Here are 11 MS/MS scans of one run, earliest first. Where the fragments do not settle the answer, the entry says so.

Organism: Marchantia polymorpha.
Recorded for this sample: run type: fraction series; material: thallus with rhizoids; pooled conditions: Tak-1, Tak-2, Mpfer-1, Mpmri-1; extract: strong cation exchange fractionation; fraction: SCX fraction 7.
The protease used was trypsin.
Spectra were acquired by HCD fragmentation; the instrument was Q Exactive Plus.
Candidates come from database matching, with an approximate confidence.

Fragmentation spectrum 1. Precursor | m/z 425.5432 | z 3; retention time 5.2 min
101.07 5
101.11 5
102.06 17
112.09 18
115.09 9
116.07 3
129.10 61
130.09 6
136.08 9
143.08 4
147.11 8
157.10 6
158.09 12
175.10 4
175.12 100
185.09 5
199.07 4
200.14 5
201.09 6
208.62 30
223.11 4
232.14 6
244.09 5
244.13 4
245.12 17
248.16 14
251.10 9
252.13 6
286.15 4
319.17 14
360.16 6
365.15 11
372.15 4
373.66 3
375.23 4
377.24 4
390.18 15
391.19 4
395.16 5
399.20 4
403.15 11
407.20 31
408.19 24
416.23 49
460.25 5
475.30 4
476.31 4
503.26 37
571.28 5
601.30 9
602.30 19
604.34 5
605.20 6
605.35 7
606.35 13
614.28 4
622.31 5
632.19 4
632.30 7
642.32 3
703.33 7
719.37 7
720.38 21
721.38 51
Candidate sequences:
- AKNEQAESPSGR selected as M+1	99%
What each peak is: Imm-Q = 101.07; Imm-K = 101.11; Imm-E = 102.06; Imm-R-NH3 = 112.09; internal SP-CO = 157.10; y1-NH3 = 158.09; y1 = 175.12; internal SP = 185.09; b2 = 200.14; internal AE = 201.09; y4^2 = 208.62; y2 = 232.14; internal NE = 244.09; y5^2 = 252.13; b5^2 = 286.15; y3 = 319.17; internal NEQ = 372.15; y4-NH3 = 399.20; y4 = 416.23; y5 = 503.26; b5 = 571.28; y6-H2O = 614.28; y6 = 632.30; b6 = 642.32; y7 = 703.33

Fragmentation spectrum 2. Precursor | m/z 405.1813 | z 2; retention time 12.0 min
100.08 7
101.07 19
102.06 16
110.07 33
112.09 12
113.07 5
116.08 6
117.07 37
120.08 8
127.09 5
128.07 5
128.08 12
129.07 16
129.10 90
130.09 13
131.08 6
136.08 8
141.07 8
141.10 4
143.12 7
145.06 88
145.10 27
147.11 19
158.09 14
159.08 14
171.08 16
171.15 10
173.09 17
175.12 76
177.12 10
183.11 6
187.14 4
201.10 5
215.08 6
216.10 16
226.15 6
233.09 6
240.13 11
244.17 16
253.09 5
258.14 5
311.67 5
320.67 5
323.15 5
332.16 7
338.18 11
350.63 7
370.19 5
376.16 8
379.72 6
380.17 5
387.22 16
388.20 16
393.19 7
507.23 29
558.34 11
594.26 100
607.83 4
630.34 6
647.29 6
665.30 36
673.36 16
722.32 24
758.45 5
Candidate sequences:
- SGASNW[Dioxidation]R	90%
Precursor mass error: +2.1 ppm
What each peak is: internal GA-CO = 101.07; Imm-R-NH3 = 112.09; a2 = 117.07; internal GA = 129.07; internal AS-CO = 131.08; internal AS-H2O = 141.07; b2 = 145.06; y1-NH3 = 158.09; internal AS = 159.08; y1 = 175.12; b3 = 216.10; y2-NH3 = 376.16; y2 = 393.19; y3 = 507.23; y4 = 594.26; y5-H2O = 647.29; y5 = 665.30; y6 = 722.32

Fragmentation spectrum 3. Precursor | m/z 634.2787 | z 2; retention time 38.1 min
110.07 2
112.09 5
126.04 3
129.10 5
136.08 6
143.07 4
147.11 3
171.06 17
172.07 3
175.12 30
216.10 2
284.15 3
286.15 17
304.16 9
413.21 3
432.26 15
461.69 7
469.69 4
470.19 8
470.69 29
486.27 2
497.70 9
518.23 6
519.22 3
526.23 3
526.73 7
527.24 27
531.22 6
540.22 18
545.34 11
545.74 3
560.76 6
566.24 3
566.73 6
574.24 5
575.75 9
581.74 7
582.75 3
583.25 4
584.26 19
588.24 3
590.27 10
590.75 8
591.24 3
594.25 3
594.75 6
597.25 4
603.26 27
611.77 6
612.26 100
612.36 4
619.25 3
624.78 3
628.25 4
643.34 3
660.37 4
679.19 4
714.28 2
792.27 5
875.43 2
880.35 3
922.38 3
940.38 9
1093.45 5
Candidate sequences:
- TNLPEDLKER with an iron(III) ion in place of three protons (+52.911 Da) (unlocalised)	90%
What each peak is: Imm-R-NH3 = 112.09; y1 = 175.12; b2 = 216.10; y2-H2O = 286.15; y2 = 304.16; y3 = 432.26; y7^2 = 470.19; y8^2 = 526.73; y4 = 545.34; y5-NH3 = 643.34; y5 = 660.37

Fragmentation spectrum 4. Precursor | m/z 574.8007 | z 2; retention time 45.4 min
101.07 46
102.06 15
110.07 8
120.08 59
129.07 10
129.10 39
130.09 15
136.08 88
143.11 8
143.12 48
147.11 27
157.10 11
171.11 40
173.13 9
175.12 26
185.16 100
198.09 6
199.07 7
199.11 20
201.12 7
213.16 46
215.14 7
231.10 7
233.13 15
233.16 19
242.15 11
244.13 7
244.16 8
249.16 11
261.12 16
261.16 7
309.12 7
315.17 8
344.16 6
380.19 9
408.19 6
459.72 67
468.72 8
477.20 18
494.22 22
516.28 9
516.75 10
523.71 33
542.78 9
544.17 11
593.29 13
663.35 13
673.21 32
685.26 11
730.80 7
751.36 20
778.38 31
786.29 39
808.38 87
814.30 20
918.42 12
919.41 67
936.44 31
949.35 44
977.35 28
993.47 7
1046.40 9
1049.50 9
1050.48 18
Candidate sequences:
- VLQGGTVW[Dioxidation]EK	90%
Precursor mass error: -0.4 ppm
What each peak is: Imm-Q = 101.07; Imm-E = 102.06; y1-H2O = 129.10; y1-NH3 = 130.09; y1 = 147.11; a2 = 185.16; b2 = 213.16; internal GGTV = 315.17; internal QGGT = 344.16; y8-H2O^2 = 459.72; y8^2 = 468.72; y3-NH3 = 477.20; y3 = 494.22; y9-NH3^2 = 516.75; y4 = 593.29; y6 = 751.36; y7 = 808.38; y8-H2O = 918.42; y8-NH3 = 919.41; y8 = 936.44

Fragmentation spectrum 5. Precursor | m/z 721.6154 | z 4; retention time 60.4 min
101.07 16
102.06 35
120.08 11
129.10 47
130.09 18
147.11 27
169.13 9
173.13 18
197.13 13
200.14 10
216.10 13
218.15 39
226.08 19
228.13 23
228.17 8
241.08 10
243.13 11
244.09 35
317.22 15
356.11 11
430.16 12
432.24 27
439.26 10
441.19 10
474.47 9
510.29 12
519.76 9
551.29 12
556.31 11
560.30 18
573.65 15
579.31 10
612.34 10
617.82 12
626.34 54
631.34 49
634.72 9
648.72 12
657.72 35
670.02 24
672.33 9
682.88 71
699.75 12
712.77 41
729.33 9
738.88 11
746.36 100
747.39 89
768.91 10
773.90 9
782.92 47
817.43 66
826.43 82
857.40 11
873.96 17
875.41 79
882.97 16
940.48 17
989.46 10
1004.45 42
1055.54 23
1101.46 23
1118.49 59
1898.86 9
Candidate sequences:
- KVQAEKDQQPVLEASLNEEDAQDVAK selected as M+1	99%
What each peak is: Imm-Q = 101.07; Imm-E = 102.06; y1-H2O = 129.10; y1-NH3 = 130.09; y1 = 147.11; internal PV-CO = 169.13; internal PV = 197.13; y2-H2O = 200.14; internal DQ-CO = 216.10; y2 = 218.15; internal VQ = 228.13; b2 = 228.17; internal LE = 243.13; internal DQ = 244.09; y3 = 317.22; internal DAQD = 430.16; y4 = 432.24; internal PVLE = 439.26; internal PVLEA = 510.29; b9-NH3^2 = 519.76; b15^3 = 551.29; b5 = 556.31; y5 = 560.30; b11-NH3^2 = 617.82; b11^2 = 626.34; y6 = 631.34; b18^3 = 670.02; b12^2 = 682.88; y7-NH3 = 729.33; b13-NH3^2 = 738.88; y7 = 746.36; b13^2 = 747.39; b14^2 = 782.92; b15-H2O^2 = 817.43; b15^2 = 826.43; y8-H2O = 857.40; b16-H2O^2 = 873.96; y8 = 875.41; b16^2 = 882.97; y9 = 1004.45; b9 = 1055.54; y10-NH3 = 1101.46; y10 = 1118.49

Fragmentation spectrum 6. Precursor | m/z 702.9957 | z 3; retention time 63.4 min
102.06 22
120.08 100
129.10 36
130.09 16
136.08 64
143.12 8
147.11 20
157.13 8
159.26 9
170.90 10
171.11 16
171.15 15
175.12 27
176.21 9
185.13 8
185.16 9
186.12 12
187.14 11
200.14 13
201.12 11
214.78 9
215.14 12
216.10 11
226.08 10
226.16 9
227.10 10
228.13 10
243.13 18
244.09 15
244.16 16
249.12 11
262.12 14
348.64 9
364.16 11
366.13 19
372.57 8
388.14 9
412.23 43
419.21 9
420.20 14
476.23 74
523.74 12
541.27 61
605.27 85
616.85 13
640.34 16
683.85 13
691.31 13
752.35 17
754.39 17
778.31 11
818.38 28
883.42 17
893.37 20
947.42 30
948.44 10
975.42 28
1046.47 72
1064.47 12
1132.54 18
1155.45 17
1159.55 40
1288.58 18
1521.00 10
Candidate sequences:
- GGFNNVRDDAIENVEGPM[Oxidation]R selected as M+1	95%
What each peak is: Imm-E = 102.06; Imm-F = 120.08; y1 = 175.12; b3 = 262.12; y4-CH4SO = 412.23; y3 = 419.21; y4 = 476.23; b10^2 = 523.74; y5-CH4SO = 541.27; y5 = 605.27; y6-CH4SO = 640.34; y7-CH4SO = 754.39; y7 = 818.38; y8-CH4SO = 883.42; y8 = 947.42; b9 = 975.42; b10 = 1046.47; b11 = 1159.55; b12 = 1288.58

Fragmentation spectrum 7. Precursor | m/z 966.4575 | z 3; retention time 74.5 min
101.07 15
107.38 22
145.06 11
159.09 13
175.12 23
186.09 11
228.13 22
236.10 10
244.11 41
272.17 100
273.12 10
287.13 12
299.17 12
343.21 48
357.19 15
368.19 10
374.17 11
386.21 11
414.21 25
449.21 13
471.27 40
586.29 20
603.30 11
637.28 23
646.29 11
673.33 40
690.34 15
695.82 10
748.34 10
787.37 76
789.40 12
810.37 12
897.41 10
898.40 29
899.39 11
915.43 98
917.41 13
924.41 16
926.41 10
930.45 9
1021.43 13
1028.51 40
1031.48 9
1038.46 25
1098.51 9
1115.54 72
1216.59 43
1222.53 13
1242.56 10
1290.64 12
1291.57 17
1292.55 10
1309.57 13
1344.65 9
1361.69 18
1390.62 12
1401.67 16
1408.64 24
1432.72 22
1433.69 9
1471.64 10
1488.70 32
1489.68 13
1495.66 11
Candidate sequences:
- WGIGPPSDNGGPSSVSGQTSIQNSDQAPR selected as M+1	99%
What each peak is: Imm-Q = 101.07; internal SG = 145.06; Imm-W = 159.09; y1 = 175.12; internal GQ = 186.09; internal GIG = 228.13; b2 = 244.11; y2 = 272.17; internal SGQ = 273.12; internal GQT = 287.13; y3 = 343.21; b3 = 357.19; internal SGQT = 374.17; b4 = 414.21; y8-H2O^2 = 449.21; y4 = 471.27; y5 = 586.29; y6 = 673.33; y7 = 787.37; b8 = 810.37; y8-H2O = 897.41; y8-NH3 = 898.40; y8 = 915.43; b9 = 924.41; b11-NH3 = 1021.43; y9 = 1028.51; b11 = 1038.46; y10-NH3 = 1098.51; y10 = 1115.54; y11 = 1216.59; b13 = 1222.53; b14-H2O = 1291.57; b14-NH3 = 1292.55; b14 = 1309.57; y12 = 1344.65; y13 = 1401.67; b15 = 1408.64; y14 = 1488.70

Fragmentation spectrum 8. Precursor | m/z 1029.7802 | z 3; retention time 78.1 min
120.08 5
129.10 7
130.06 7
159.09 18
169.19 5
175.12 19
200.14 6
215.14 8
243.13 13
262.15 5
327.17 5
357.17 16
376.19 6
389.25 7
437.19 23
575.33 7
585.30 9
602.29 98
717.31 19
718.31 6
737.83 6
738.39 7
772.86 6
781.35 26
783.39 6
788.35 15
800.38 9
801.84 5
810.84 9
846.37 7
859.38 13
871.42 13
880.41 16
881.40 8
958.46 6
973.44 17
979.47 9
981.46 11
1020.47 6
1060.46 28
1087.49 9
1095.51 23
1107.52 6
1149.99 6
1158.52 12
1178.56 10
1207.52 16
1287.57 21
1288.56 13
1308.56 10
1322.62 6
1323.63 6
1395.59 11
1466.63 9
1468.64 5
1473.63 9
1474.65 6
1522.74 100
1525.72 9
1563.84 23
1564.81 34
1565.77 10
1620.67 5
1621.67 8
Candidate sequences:
- DREALSQASEAEWM[Oxidation]ASTFSNAADPENSR selected as M+1	80%
- DREALSQASEAEW[Oxidation]MASTFSNAADPENSR selected as M+1	5%
What each peak is for the first candidate: Imm-F = 120.08; Imm-W = 159.09; y1 = 175.12; y2 = 262.15; y3 = 376.19; b5 = 585.30; y5 = 602.29; y6 = 717.31; y7 = 788.35; b7 = 800.38; b14-H2O^2 = 801.84; b14^2 = 810.84; b15^2 = 846.37; y8 = 859.38; b8 = 871.42; b9 = 958.46; y9 = 973.44; y10 = 1060.46; b10 = 1087.49; b21^2 = 1149.99; b11 = 1158.52; y11 = 1207.52; b12 = 1287.57; y12 = 1308.56; y13 = 1395.59; y14 = 1466.63; b13 = 1473.63; b14 = 1620.67; b14 13C = 1621.67

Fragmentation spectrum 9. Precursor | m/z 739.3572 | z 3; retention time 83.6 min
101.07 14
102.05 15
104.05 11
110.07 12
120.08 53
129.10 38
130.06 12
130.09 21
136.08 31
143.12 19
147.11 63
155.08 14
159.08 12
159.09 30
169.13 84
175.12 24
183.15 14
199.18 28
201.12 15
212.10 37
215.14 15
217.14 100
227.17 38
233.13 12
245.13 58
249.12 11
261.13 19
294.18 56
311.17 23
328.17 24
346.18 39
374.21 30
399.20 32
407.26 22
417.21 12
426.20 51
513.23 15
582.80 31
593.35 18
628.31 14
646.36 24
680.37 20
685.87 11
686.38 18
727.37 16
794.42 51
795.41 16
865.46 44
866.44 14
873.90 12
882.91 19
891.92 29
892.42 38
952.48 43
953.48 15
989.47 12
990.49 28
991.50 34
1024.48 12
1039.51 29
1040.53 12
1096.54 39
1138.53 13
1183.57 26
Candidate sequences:
- LMTAP[Oxidation]NVDSSSGSSANSWLFK selected as M+1	90%
What each peak is: Imm-M = 104.05; Imm-F = 120.08; y1-H2O = 129.10; y1-NH3 = 130.09; y1 = 147.11; internal SA = 159.08; Imm-W = 159.09; a2 = 217.14; b2 = 245.13; y2 = 294.18; b3-H2O = 328.17; b3 = 346.18; b4-H2O = 399.20; y3 = 407.26; b4 = 417.21; y4 = 593.35; y5 = 680.37; y6 = 794.42; y7 = 865.46; y8 = 952.48; y9 = 1039.51; y10 = 1096.54; y11 = 1183.57

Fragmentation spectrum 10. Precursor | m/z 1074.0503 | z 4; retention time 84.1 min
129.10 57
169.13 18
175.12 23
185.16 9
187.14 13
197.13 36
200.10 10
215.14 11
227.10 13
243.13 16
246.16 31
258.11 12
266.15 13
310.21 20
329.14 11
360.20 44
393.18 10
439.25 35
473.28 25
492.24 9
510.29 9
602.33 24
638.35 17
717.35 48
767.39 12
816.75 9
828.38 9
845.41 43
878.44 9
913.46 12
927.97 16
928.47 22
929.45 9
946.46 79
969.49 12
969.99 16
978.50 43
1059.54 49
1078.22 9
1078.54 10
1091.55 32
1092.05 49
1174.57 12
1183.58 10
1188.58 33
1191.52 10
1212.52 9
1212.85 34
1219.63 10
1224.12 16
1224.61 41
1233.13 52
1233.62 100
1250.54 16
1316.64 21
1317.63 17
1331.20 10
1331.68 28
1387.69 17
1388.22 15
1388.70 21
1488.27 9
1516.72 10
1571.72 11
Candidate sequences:
- TIKPGEGESEAKLEASQVTPEPSVPVIEAQELTQDELNAR selected as M+3	99%
What each peak is: y1 = 175.12; a2 = 187.14; b2-H2O = 197.13; internal AQ = 200.10; b2 = 215.14; internal PE = 227.10; internal LE = 243.13; y2 = 246.16; internal QE = 258.11; internal PVI = 310.21; internal EAQ = 329.14; y3 = 360.20; internal PVIE = 439.25; y4 = 473.28; internal PVIEA = 510.29; y5 = 602.33; internal PVIEAQ = 638.35; y6 = 717.35; y7-NH3 = 828.38; y7 = 845.41; b17^2 = 878.44; y16^2 = 913.46; b18^2 = 927.97; b18^2 13C = 928.47; y8 = 946.46; b19-H2O^2 = 969.49; b19-NH3^2 = 969.99; b19^2 = 978.50; y9 = 1059.54; b21^2 = 1091.55; b21^2 13C = 1092.05; b23-H2O^2 = 1174.57; b23^2 = 1183.58; y10 = 1188.58; b24-H2O^2 = 1224.12; b24-NH3^2 = 1224.61; b24^2 = 1233.13; y11 = 1316.64; y13 = 1516.72

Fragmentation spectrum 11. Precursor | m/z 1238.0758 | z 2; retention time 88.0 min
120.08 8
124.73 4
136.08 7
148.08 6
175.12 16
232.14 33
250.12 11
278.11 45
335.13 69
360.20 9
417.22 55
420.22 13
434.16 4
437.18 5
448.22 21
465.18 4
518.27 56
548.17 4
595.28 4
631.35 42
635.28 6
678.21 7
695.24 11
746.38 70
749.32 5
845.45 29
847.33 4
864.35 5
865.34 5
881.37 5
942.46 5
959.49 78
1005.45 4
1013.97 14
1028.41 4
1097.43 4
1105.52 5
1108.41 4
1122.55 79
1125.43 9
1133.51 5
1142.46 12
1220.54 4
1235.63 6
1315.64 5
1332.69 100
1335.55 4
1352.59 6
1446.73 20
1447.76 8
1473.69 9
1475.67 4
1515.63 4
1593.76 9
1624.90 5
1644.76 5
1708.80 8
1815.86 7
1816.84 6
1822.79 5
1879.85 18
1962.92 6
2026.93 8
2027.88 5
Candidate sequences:
- NYGIFGNDM[Oxidation]NPIYNVDLTGQGR selected as M+1	99%
What each peak is: Imm-F = 120.08; Imm-Y = 136.08; y1 = 175.12; y2 = 232.14; a2 = 250.12; b2 = 278.11; b3 = 335.13; y3 = 360.20; y4 = 417.22; a4 = 420.22; internal FGND = 434.16; b4 = 448.22; y5 = 518.27; b5 = 595.28; y6 = 631.35; b6-NH3 = 635.28; y7 = 746.38; b7-NH3 = 749.32; y8 = 845.45; b8-NH3 = 864.35; b8 = 881.37; y9-NH3 = 942.46; y9 = 959.49; y18-NH3^2 = 1005.45; y18^2 = 1013.97; b9 = 1028.41; y10-NH3 = 1105.52; y10 = 1122.55; b10-NH3 = 1125.43; b10 = 1142.46; y11 = 1235.63; y12 = 1332.69; b12 = 1352.59; y13 = 1446.73; y14 = 1593.76; y15 = 1708.80; y17-CH4SO = 1815.86; y17 = 1879.85; y18-CH4SO = 1962.92; y18 = 2026.93